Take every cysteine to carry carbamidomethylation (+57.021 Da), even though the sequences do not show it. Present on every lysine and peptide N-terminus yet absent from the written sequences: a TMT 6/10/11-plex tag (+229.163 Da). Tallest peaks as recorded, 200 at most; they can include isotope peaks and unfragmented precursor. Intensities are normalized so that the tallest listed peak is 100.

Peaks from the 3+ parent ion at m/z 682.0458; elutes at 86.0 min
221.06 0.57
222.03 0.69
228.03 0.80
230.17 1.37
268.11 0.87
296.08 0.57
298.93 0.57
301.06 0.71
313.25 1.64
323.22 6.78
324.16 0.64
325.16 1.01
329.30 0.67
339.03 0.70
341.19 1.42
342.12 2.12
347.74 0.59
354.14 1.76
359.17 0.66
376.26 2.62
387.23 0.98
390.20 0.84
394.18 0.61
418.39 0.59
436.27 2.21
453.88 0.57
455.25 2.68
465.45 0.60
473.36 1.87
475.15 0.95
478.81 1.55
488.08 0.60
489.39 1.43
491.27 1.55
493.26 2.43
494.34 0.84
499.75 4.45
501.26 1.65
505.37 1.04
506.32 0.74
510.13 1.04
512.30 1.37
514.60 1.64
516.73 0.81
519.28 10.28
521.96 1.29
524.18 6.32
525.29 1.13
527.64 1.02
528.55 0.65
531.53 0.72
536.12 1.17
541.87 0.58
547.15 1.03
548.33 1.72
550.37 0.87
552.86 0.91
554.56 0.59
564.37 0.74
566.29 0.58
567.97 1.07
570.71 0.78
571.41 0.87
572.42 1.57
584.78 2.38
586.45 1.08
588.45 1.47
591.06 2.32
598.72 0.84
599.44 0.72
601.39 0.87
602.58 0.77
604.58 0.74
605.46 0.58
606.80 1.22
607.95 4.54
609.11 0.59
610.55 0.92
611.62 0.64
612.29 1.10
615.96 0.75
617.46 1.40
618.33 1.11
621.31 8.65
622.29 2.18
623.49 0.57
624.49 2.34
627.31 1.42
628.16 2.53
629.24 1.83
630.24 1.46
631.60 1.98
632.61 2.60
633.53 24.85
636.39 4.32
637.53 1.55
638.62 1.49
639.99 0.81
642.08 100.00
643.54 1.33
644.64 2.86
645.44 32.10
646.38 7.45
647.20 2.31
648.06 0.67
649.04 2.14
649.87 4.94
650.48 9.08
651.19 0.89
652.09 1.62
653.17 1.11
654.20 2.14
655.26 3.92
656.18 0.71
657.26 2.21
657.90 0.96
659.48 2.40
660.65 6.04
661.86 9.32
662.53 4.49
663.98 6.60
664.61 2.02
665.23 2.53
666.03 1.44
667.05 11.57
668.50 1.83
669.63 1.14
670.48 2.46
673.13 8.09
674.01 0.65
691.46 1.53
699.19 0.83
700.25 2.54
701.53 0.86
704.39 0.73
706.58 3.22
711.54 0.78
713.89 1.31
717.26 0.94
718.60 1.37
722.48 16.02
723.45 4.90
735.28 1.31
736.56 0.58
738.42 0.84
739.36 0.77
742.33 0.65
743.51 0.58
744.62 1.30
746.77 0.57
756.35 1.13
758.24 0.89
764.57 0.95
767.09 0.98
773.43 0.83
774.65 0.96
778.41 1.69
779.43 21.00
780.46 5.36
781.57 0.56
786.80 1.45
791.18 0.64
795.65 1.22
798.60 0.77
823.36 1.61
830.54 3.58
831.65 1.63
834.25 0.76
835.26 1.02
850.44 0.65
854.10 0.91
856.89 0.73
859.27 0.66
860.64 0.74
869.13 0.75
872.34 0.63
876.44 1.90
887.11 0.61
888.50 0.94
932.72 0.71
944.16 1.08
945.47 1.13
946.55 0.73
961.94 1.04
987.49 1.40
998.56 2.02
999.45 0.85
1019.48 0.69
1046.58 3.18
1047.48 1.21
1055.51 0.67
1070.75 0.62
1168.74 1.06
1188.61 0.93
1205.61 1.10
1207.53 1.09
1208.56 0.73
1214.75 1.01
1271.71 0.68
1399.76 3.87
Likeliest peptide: GPAGPIGPP[+15.9949]GPAGQPGDK [70%]
Measured neutral mass: 2043.116 Da
Ions assigned: 323.22 (y4^2), 376.26 (y1), 455.25 (b3), 499.75 (y8^2), 519.28 (y9-18^2), 584.78 (y10^2), 607.95 (b12^2), 633.53 (y11^2), 636.39 (b13^2), 645.44 (y4), 646.38 (y4+i), 661.86 (y12^2), 722.48 (b6), 723.45 (b6+i), 779.43 (b7), 780.46 (b7+i), 830.54 (y6), 831.65 (y6+i), 998.56 (y8), 999.45 (y8+i), 1046.58 (b10), 1047.48 (b10+i), 1399.76 (b14)

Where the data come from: The material is from Mus musculus. The digesting enzyme was trypsin. Setup: Orbitrap Fusion Lumos, CID. The fragment scans are low resolution (about ±0.5 m/z).